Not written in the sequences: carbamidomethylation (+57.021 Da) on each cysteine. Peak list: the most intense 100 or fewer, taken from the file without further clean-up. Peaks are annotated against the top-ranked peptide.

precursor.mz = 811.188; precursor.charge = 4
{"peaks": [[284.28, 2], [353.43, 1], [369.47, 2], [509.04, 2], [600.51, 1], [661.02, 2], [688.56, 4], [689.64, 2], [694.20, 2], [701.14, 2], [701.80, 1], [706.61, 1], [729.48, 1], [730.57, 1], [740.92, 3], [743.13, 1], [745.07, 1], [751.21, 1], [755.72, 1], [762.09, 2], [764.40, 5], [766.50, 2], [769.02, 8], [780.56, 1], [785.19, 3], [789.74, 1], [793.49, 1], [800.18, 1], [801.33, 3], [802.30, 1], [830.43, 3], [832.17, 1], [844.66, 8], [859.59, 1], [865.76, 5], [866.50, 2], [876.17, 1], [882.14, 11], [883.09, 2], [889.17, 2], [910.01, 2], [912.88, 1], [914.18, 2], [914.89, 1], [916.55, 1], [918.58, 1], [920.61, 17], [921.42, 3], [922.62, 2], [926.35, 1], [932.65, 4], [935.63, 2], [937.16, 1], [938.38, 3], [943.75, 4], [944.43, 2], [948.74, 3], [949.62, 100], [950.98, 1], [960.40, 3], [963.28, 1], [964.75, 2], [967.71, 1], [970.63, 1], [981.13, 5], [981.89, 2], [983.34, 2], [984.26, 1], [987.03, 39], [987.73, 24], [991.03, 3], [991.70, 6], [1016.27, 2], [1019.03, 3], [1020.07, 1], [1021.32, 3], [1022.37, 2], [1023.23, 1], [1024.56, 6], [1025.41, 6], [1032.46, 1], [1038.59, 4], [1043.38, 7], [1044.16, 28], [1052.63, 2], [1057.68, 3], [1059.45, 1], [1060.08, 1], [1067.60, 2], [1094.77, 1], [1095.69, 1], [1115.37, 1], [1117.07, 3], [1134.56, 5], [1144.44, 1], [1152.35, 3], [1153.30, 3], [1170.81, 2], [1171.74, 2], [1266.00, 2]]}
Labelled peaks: 830.43 (y(7)), 991.03 (y(18)(2+)), 1152.35 (y(21)(2+) +ANH), 882.14 (y(24)(3+) +INL), 920.61 (y(25)(3+) +D), 949.62 (y(26)(3+) +S), 987.03 (y(27)(3+) +L), 284.28 (b(3) +IGL)
Best match: IGLLSDINLANHPGLINLLEDGETPEDLKK [99%]
PTMs: none
Explained intensity: 41%
Bonds covered: 7 of 29
Measured neutral mass: 3240.723 Da
Order not shown by the fragments: I1-L3, I7-L9, A10-H12, P13-E23, T24-K30

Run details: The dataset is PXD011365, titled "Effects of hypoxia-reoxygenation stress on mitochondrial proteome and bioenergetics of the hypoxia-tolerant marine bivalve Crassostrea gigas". The sample was sourced from Magallana gigas. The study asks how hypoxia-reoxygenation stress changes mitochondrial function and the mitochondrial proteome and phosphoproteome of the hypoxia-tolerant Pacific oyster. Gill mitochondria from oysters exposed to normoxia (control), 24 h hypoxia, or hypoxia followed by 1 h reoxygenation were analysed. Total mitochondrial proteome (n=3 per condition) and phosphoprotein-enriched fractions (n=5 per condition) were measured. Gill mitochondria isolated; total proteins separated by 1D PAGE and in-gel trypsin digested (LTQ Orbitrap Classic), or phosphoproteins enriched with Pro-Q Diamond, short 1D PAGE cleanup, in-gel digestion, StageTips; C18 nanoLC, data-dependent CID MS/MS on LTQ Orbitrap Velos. Sample conditions: material: gill mitochondria; extract: phosphoprotein-enriched mitochondrial proteins. Proteolytic enzyme: trypsin. The fragment scans are low resolution (about ±0.5 m/z).